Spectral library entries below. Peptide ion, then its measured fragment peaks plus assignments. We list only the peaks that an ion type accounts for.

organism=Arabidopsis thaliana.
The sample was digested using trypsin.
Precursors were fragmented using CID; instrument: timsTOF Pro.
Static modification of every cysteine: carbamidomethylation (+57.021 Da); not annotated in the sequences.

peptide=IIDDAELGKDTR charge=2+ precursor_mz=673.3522
314.173 = 7 int. AEL
342.206 = 27 b3
344.148 = 11 int. IDD
374.170 = 13 y3-NH3
415.189 = 12 int. IDDA
457.233 = 8 b4
500.277 = 9 a5
502.764 = 7 y9 2+
528.272 = 21 b5
576.317 = 100 y5
689.398 = 47 y6
800.434 = 9 y7-H2O
818.444 = 100 y7
889.474 = 46 y8
1004.508 = 11 y9
1070.538 = 12 b10
Assignment confidence: high, 99%

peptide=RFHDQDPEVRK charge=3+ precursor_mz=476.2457
276.186 = 4 a2
278.642 = 5 b4 2+
304.182 = 7 b2
342.669 = 13 b5 2+
402.289 = 10 y3
424.213 = 3 b3-NH3
440.193 = 5 b7-NH3 2+
441.243 = 35 b3
496.184 = 3 int. HDQD
531.334 = 32 y4
556.271 = 39 b4
628.387 = 100 y5
656.333 = 8 a5
684.326 = 7 b5
743.417 = 18 y6
782.334 = 15 b6-NH3
799.359 = 56 b6
854.447 = 9 y7-NH3
871.480 = 3 y7
896.415 = 7 b7
1426.746 = 31 precursor
Assignment confidence: high, 99%